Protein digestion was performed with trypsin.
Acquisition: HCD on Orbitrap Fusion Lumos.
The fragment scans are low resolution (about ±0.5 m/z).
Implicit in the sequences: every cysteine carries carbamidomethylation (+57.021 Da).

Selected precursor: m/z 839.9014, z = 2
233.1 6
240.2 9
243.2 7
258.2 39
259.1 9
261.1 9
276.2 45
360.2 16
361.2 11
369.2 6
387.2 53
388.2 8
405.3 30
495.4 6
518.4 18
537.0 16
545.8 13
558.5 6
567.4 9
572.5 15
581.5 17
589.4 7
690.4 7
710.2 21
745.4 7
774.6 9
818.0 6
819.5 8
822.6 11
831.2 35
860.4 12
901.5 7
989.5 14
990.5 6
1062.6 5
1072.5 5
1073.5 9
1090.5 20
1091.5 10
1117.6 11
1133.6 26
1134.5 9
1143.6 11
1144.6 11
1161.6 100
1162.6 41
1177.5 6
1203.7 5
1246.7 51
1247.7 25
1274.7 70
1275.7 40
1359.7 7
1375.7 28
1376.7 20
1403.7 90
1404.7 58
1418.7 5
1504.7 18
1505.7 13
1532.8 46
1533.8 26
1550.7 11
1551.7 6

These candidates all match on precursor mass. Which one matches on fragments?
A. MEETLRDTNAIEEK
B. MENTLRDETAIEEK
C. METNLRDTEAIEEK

MENTLRDETAIEEK, candidate B.

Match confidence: 0.99
Ions assigned: 233.1 = a2 | 243.2 = b2-18 | 258.2 = y2-18 | 261.1 = b2 | 276.2 = y2 | 387.2 = y3-18 | 405.3 = y3 | 495.4 = b8(2+) | 518.4 = y4 | 537.0 = y9-18(2+) or b9-18(2+) | 545.8 = y9(2+) or b9(2+) | 581.5 = b10(2+) | 690.4 = y6 | 710.2 = y12(2+) | 745.4 = b6 | 774.6 = y13(2+) | 819.5 = y7 | 831.2 = prec-18(2+) | 860.4 = b7 | 989.5 = b8 | 990.5 = b8 M+1 | 1062.6 = a9 | 1072.5 = b9-18 | 1073.5 = b9-17 | 1090.5 = b9 or y9 | 1143.6 = b10-18 | 1161.6 = b10 | 1162.6 = b10 M+1 | 1203.7 = y10 | 1274.7 = b11 | 1275.7 = b11 M+1 | 1375.7 = a12 | 1403.7 = b12 | 1404.7 = b12 M+1 | 1418.7 = y12 | 1504.7 = a13 | 1532.8 = b13 | 1533.8 = b13 M+1